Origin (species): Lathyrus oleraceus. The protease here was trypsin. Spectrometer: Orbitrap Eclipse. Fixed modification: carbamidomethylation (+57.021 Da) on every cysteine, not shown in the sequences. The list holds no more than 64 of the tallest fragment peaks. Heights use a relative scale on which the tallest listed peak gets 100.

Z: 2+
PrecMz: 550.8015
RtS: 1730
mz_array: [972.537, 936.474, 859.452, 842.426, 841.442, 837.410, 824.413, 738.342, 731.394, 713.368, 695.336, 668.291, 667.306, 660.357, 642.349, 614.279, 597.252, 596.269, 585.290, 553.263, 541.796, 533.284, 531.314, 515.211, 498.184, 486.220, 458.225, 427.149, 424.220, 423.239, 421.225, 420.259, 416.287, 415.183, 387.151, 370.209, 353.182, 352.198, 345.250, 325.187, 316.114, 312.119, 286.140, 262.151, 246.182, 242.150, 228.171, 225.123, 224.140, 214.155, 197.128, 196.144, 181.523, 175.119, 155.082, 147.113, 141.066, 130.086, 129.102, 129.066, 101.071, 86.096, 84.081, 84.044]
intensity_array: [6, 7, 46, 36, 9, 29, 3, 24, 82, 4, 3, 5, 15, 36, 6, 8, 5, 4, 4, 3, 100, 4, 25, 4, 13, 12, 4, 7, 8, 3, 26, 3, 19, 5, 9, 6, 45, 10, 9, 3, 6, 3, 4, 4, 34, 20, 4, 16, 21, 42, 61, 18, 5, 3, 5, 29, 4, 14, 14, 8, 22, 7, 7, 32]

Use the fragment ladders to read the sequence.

Neutral mass 1099.588 Da (precursor m/z 550.8015, 2+).

y fragments, read from the C-terminus, starting with one water and one proton (19.018):
y1 147.113: +128.095 = K
y2 246.182: +99.069 = V
y3 345.250: +99.068 = V
y4 416.287: +71.037 = A
y5 531.314: +115.027 = D
y6 660.357: +129.043 = E
y7 731.394: +71.037 = A
y8 859.452: +128.058 = Q
y9 972.537: +113.085 = L/I
From the final y ion to the full peptide (MH+): 128.06 = Q

b ions in order from the N-terminus, measured from a proton (1.007):
b2 242.150: +241.143 = possibly L/I + Q
b3 370.209: +128.059 = Q

It matches QLQAEDAVVK, which is 1099.587 Da by calculation. The steps do not tell L from I, so the letters chosen there are not shown by the ladders.

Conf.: 0.99
Peak identities: 147.113 (y1 +K), 246.182 (y2 +V), 345.250 (y3 +V), 416.287 (y4 +A), 531.314 (y5 +D), 660.357 (y6 +E), 731.394 (y7 +A), 859.452 (y8 +Q), 972.537 (y9 +L), 242.150 (b2 +QL), 370.209 (b3 +Q), 129.102 (y1-H2O), 130.086 (y1-NH3), 228.171 (y2-H2O), 642.349 (y6-H2O), 841.442 (y8-H2O), 842.426 (y8-NH3), 421.225 (y8-H2O++), 224.140 (b2-H2O), 225.123 (b2-NH3), 352.198 (b3-H2O), 353.182 (b3-NH3), 423.239 (b4-H2O), 424.220 (b4-NH3), 553.263 (b5-NH3), 667.306 (b6-H2O), 668.291 (b6-NH3), 738.342 (b7-H2O), 837.410 (b8-H2O), 936.474 (b9-H2O), 101.071 (a1), 214.155 (a2), 541.796 (precursor-H2O++), 286.140 (int(DAV)), 316.114 (int(AED)), 387.151 (int(AEDA)), 415.183 (int(EDAV)), 84.044 (imm. E-H2O), 84.081 (imm. K-NH3), 86.096 (imm. L/I)